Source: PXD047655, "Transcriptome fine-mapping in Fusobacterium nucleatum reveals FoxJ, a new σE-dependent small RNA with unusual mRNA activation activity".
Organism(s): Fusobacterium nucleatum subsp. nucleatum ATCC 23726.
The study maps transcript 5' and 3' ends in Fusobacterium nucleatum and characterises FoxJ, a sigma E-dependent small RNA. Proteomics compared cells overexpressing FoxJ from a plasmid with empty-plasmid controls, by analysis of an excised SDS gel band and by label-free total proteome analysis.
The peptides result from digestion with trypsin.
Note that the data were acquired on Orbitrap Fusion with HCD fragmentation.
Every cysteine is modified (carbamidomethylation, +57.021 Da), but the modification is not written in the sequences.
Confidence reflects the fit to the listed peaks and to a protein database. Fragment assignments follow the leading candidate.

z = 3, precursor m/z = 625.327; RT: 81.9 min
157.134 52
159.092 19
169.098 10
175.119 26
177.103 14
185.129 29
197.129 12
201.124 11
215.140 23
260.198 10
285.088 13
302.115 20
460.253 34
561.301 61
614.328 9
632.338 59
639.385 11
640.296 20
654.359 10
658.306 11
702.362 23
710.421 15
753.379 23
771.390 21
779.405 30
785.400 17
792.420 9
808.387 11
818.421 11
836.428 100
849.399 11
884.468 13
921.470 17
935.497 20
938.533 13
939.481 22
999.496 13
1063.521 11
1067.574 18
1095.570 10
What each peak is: 169.10 int PA, 175.12 y1, 215.14 a2, 460.25 y4, 561.30 y5, 614.33 y6-H2O, 632.34 y6, 640.30 b6-H2O, 658.31 b6, 753.38 b7-H2O, 771.39 b7, 779.41 y7, 818.42 y8-H2O, 836.43 y8, 921.47 b9-H2O, 935.50 y9, 939.48 b9, 1067.57 a11, 1095.57 b11
Top candidate: ELGDKDIPAVGFATGVER
How sure: secure, 99%
Formula: C82H132N22O28 | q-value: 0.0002 | Residues whose order the peaks leave open: E1-D6, P8-A9, G15-E17